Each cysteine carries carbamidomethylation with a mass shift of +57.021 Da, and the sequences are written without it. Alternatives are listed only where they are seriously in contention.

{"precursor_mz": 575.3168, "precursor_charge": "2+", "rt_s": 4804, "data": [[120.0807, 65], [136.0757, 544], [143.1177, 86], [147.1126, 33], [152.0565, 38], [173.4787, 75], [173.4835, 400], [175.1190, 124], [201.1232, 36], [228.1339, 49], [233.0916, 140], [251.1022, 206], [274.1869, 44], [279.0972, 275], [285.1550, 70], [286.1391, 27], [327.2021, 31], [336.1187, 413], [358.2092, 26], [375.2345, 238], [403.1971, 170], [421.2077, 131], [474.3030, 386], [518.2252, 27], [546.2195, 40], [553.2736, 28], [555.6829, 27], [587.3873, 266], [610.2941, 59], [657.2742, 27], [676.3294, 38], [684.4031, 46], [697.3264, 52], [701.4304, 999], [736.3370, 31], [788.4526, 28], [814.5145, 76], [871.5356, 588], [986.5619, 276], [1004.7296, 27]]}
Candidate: YDGINLVTVR
How sure: 99%
Mods: none
Chemical formula: C51H84N14O16
Calculated mass: 1148.6190 Da
Mass error: +0.1 ppm
Bonds covered: 9 of 9
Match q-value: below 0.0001
Source protein: Isopropylmalate dehydrogenase-like domain-containing protein (CHLRE_02g143250v5, A0A2K3E3Z0)
Neutral mass: 1148.619 Da
Residues the ladder does not order: none
Peak labels: 136.0757 (imm. Y), 175.1190 (y1), 201.1232 (internal VT), 228.1339 (internal IN), 251.1022 (a2), 274.1869 (y2), 279.0972 (b2), 285.1550 (internal GIN), 286.1391 (internal DGI), 327.2021 (internal NLV), 336.1187 (b3), 358.2092 (y3-17), 375.2345 (y3), 474.3030 (y4), 546.2195 (b5-17), 587.3873 (y5), 676.3294 (b6), 684.4031 (y6-17), 701.4304 (y6), 814.5145 (y7), 871.5356 (y8), 986.5619 (y9)

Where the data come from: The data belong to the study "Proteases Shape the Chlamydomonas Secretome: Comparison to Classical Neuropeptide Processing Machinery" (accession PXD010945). organism=Chlamydomonas reinhardtii. Experimental condition: material: soluble secretome of mating gametes; extract: SDS-PAGE gel slice, tryptic digest. Proteins were cut into peptides with trypsin. Which instrument and fragmentation? Orbitrap Fusion and HCD.